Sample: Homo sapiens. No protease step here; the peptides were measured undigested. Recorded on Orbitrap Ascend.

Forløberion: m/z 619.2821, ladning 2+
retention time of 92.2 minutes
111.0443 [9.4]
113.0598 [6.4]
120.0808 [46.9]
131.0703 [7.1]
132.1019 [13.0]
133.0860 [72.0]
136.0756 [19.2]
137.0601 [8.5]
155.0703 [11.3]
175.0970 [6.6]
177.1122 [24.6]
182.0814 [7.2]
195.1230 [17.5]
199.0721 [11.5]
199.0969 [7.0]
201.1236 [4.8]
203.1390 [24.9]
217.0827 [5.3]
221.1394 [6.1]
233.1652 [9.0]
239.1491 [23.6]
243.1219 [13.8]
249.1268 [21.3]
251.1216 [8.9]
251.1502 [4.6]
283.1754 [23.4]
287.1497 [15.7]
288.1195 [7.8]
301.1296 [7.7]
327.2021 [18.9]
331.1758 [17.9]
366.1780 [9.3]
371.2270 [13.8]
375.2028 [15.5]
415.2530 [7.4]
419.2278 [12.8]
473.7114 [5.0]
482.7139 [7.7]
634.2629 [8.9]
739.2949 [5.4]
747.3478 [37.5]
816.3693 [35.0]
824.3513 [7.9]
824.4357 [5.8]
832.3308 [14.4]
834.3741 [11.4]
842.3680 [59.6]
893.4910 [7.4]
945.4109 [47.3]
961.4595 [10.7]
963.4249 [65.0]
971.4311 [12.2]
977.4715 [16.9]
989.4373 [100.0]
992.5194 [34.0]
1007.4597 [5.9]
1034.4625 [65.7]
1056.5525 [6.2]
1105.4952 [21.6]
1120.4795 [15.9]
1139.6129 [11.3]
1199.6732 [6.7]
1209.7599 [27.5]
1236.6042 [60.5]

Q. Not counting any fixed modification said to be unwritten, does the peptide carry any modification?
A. Negative.

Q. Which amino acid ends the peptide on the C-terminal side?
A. V, that is, valine.

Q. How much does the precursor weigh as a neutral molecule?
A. 1236.550 Da, from (m/z − 1.00728) × 2.

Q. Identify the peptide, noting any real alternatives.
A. IHDPYSEFMV
Assignment confidence: near certain

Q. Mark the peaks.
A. 120.0808 (immonium F), 136.0756 (immonium Y), 249.1268 (y2), 251.1502 (b2), 366.1780 (b3), 824.3513 (b7-H2O), 842.3680 (b7), 971.4311 (b8-H2O), 989.4373 (b8), 1120.4795 (b9)

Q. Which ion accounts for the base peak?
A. The m/z 989.4373 peak is b8, meaning the first 8 residues (IHDPYSEF), charge 1+.